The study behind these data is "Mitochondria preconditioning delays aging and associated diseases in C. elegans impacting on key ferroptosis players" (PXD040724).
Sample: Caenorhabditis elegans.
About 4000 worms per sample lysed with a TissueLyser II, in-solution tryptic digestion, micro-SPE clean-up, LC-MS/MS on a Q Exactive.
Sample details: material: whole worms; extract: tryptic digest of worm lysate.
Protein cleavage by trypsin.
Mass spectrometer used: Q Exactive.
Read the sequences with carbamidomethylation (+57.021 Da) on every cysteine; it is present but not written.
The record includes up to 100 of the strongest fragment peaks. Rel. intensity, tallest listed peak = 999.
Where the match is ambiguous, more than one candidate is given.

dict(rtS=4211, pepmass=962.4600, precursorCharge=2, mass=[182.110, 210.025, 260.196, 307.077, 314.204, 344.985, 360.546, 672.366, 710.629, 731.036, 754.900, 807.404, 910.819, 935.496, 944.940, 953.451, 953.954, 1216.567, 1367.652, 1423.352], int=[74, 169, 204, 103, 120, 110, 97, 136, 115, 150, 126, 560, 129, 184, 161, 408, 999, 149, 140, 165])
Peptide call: QGTVGDNTTDKPGMFDLK
Estimated confidence: possible, 60%
Other candidates: anything else [possible, 40%]
Marked peaks:
260.196	y2
807.404	y7
935.496	y8
953.451	prec-18^2
953.954	prec-17^2